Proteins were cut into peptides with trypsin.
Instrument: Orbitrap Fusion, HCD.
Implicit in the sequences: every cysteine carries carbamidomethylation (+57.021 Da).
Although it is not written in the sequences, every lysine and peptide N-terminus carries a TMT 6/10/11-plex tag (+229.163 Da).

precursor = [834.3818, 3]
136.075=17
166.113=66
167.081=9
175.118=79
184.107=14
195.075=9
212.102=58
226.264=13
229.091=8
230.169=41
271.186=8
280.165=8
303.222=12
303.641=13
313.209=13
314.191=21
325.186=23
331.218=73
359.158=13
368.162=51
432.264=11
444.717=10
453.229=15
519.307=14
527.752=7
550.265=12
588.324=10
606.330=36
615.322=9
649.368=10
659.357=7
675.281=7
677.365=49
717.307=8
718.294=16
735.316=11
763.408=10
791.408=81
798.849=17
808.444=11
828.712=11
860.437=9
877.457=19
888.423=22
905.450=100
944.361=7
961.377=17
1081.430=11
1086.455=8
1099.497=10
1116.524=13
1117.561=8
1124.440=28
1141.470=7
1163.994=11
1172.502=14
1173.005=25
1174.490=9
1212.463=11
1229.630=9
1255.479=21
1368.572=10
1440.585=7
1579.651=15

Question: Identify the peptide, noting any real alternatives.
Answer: TTSSANNPNLMYQDECDRR
Certainty: confident, 99%

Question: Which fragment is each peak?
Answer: 136.075 immonium Y; 166.113 y2 2+; 175.118 y1; 184.107 internal NP-CO; 212.102 internal NP; 229.091 internal NN; 230.169 tag ion; 303.222 a1; 303.641 y4 2+; 313.209 y2-H2O; 314.191 y2-NH3; 325.186 internal PNL; 331.218 b1; 359.158 y5-H2O 2+; 368.162 y5 2+; 432.264 b2; 588.324 b4-H2O; 606.330 b4; 649.368 a5; 659.357 b5-H2O; 677.365 b5; 717.307 y5-H2O; 718.294 y5-NH3; 735.316 y5; 763.408 a6; 791.408 b6; 798.849 y12 2+; 828.712 precursor-NH3 3+; 877.457 a7; 888.423 b7-NH3; 905.450 b7; 961.377 y7-NH3; 1124.440 y8-NH3; 1141.470 y8; 1229.630 b10; 1255.479 y9-NH3; 1368.572 y10-NH3; 1579.651 y12-NH3